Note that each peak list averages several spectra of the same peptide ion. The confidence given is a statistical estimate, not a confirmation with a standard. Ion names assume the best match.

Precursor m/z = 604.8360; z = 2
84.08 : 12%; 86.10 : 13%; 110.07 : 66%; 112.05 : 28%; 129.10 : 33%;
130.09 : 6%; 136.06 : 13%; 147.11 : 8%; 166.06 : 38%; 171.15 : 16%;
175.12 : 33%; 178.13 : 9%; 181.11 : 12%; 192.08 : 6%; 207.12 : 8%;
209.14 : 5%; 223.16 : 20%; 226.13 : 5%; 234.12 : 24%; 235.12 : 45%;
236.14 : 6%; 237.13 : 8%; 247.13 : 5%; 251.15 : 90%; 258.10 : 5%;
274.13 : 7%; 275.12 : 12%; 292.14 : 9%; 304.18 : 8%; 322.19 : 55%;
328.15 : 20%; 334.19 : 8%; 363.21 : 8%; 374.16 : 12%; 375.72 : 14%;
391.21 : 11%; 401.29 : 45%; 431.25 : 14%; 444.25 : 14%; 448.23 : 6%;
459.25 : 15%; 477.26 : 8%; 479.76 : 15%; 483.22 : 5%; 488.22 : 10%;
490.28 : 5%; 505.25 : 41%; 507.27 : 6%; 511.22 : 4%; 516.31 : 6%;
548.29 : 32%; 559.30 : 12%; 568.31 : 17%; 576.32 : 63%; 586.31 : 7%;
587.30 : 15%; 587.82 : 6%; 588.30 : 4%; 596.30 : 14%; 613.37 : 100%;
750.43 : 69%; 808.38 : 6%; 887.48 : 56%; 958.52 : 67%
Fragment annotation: 613.37 is y5, 251.15 is b2, 750.43 is y6, 958.52 is y8, 110.07 is imm. H, 887.48 is y7, 322.19 is b3, 235.12 is internal HP, 401.29 is y3, 175.12 is y1, 548.29 is y9++, 223.16 is a2, 568.31 is a5, 459.25 is b4, 479.76 is y8++, 596.30 is b5, 444.25 is y7++, 431.25 is a4, 375.72 is y6++, 86.10 is imm. L/I, 275.12 is internal HH, 207.12 is internal HP-CO, 304.18 is b3-H2O, 516.31 is y4, 808.38 is b7, 483.22 is internal HAHH, 247.13 is internal HH-CO
Putative peptide: LHAHHPDILR
P(correct): 99%
Molecular formula: C54H85N19O13
Theoretical neutral mass: 1207.6574 Da
Share of listed intensity explained: 63%
Cleavages seen: 8 of 9

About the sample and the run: In terms of species, the sample is from Escherichia coli. Fragmentation by HCD.